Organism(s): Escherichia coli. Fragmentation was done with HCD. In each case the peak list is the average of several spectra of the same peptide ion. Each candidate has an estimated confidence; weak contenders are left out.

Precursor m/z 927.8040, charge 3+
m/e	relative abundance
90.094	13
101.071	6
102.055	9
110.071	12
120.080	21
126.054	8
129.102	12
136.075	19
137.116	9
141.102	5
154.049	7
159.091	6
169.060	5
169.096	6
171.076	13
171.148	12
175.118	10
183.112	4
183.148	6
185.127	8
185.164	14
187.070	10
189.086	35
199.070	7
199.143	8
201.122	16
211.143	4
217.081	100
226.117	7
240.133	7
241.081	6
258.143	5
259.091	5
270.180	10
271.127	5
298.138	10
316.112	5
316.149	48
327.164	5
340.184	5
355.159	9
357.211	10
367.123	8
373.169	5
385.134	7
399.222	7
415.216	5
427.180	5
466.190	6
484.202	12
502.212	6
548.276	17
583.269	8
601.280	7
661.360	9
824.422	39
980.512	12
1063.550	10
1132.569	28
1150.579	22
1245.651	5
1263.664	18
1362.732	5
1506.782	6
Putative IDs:
1. SEVVEGVIVEEGS(+57.02)VISMGVYIGQSTR (0.90)
Modified residues: carbamidomethylation on S13
Formula: C119H197N31O43S
From protein: 2,3,4,5-tetrahydropyridine-2,6-dicarboxylate N-succinyltransferase (dapD, P0A9D8)
Protein positions: 188-213
Species: Escherichia coli
Order not fixed by the main ion series: S1-E2, E5-G6, V7-M17, G18-V19, G22-T25
Peak annotations: y1+ 175.118, y5+ 548.276, y6+ 661.360, y7+ 824.422, y9+ 980.512, b2+ 217.081, b3+ 316.149, b4+ 415.216, b6+ 601.280, b2-H2O+ 199.070, b3-H2O+ 298.138, b6-H2O+ 583.269, a2+ 189.086, internal EG-H2O 169.060, internal VV-CO 171.148, internal IS-H2O 183.112, internal EG 187.070, internal VV 199.143, internal IS 201.122, internal EE-H2O 241.081, internal EE 259.091, internal GVI 270.180, internal EEG 316.112, internal S(+57.02)VI 357.211, internal EGVI 399.222, imm. Q 101.071, imm. E 102.055, imm. Y 136.075